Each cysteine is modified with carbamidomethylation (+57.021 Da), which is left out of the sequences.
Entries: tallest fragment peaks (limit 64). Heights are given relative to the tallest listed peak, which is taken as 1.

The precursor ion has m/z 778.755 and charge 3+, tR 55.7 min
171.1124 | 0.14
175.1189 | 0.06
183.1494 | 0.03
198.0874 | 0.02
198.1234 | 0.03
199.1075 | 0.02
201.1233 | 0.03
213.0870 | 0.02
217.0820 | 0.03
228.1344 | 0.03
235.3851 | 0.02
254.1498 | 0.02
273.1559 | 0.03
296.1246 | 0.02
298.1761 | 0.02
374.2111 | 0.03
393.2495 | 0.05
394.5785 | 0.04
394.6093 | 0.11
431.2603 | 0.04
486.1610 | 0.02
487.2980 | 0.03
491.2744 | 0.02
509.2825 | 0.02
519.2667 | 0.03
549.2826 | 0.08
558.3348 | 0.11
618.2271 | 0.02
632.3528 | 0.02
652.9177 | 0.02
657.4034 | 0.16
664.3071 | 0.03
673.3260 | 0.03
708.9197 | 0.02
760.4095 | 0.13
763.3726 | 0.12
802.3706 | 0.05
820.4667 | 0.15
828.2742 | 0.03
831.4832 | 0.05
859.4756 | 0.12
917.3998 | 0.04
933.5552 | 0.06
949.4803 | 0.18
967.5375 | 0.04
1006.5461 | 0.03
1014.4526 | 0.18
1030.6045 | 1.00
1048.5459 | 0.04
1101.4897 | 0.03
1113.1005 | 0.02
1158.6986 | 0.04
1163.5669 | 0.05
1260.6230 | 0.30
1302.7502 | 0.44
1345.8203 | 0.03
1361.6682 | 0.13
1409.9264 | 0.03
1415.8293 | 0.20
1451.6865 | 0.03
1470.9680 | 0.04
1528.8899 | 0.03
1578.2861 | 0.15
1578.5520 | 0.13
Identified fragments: 175.1189: y_1 +R, 374.2111: y_3 +AQ, 487.2980: y_4 +L, 558.3348: y_5 +A, 657.4034: y_6 +V, 820.4667: y_7 +Y, 933.5552: y_8 +L, 1030.6045: y_9 +P, 1158.6986: y_10 +K, 1302.7502: y_12 +GS, 1415.8293: y_13 +I, 171.1124: b_2 +AV, 254.1498: b_3-H2O, 201.1233: internal VT, 217.0820: internal TD, 273.1559: internal GSK
Potential peptides:
1. AVTDM(ox)NGTIIGSKPLYVALAQR	very high, 99%
Modified residues: oxidation on M5; Chemical formula: C102H172N28O32S; Explained intensity: 48%; Backbone bonds with an ion: 12 of 21; Taxon: Schistosoma mansoni; Observed mass: 2333.243 Da; Order taken from the database: A1-V2, T3-I9, G11-S12, A20-Q21
Probable second peptide in the scan: VPTPDVSVVDLTCR/2 at m/z 779.40, with 298.1761: b_3, 549.2826: y_4, 664.3071: y_5, 763.3726: y_6, 949.4803: y_8, 1048.5459: y_9, 1163.5669: y_10, 1260.6230: y_11, 1361.6682: y_12

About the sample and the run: In terms of species, the sample is from Schistosoma mansoni. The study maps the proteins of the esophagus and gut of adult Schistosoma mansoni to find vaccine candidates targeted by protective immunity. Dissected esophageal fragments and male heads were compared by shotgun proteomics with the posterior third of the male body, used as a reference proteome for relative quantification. Sample details: material: esophageal fragment; time: adult, 45 days after mouse infection. Digestion enzyme: trypsin.